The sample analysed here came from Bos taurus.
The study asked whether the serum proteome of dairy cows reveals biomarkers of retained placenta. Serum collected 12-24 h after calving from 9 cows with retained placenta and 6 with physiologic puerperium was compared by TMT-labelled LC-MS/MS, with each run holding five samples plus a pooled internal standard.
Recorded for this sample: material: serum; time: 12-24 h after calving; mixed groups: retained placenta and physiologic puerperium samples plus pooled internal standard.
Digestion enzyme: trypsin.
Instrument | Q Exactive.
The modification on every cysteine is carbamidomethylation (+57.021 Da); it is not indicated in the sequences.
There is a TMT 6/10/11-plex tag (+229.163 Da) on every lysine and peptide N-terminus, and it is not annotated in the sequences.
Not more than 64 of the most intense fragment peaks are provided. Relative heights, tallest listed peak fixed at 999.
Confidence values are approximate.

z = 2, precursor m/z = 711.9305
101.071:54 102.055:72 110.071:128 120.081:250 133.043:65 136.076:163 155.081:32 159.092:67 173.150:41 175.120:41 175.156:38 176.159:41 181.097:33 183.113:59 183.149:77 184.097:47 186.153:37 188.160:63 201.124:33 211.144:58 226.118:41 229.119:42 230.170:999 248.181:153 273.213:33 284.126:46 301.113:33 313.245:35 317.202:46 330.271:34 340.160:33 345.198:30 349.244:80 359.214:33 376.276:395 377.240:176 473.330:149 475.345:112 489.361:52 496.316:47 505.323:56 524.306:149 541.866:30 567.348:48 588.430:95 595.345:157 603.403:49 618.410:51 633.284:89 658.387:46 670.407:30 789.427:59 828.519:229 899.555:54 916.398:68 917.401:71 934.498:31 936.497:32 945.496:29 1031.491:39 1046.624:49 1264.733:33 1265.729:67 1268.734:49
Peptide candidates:
1) FFAPQNLK | 0.99
Mods: only the fixed ones
Elemental formula: C63[13C]8H109N13[15N]2O15
Precursor error: +2.0 ppm
Matched intensity: 51%
Backbone bonds with an ion: 6 of 7
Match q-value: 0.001
Organism: Bos taurus
Annotation: 230.170 -> whole tag, 376.276 -> y1, 120.081 -> imm(F), 828.519 -> y5, 377.240 -> b1, 595.345 -> b3, 524.306 -> b2, 349.244 -> a1, 899.555 -> y6, 101.071 -> imm(Q), 489.361 -> y2, 603.403 -> y3, 1046.624 -> y7, 567.348 -> a3, 496.316 -> a2, 340.160 -> internal PQN, 934.498 -> b6